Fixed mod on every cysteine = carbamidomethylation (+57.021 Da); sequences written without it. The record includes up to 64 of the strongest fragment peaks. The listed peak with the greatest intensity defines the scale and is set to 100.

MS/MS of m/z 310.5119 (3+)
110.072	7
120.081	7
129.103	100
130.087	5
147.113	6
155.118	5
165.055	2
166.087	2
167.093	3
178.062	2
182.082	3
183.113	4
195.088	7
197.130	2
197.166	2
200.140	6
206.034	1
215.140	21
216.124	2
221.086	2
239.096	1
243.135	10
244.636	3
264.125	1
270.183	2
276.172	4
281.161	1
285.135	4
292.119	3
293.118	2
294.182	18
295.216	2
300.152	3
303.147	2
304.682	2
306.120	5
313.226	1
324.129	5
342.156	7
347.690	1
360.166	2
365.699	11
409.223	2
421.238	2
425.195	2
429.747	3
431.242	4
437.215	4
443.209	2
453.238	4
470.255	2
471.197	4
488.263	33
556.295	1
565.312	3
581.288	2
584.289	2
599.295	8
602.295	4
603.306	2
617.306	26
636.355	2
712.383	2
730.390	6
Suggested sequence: AKLEGHFK (prob. 0.99)
Mods: none
Mass error: +0.9 ppm
Backbone bonds with an ion: 7 of 7
Source protein: Ran-binding protein 6 (RANBP6, O60518)
Location: 807-814
Taxon: Homo sapiens
Ion assignments: Imm-H 110.07; Imm-F 120.08; y1-H2O 129.10; y1-NH3 130.09; y1 147.11; int GH-CO 167.09; b2-NH3 183.11; int GH 195.09; b2 200.14; int LE-CO 215.14; y3++ 216.12; int LE 243.14; y4++ 244.64; y2-H2O 276.17; int HF 285.14; y2 294.18; b3-H2O 295.22; y5-H2O++ 300.15; int EGH-H2O 306.12; b3 313.23; int EGH 324.13; int GHF 342.16; y6++ 365.70; y7-NH3++ 421.24; y7++ 429.75; y3 431.24; int LEGH 437.22; y4-H2O 470.26; int EGHF 471.20; y4 488.26; y5-H2O 599.30; y5 617.31; y6-H2O 712.38; y6 730.39

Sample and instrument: Origin (species): Homo sapiens. Digestion was done with trypsin. Acquired with HCD fragmentation.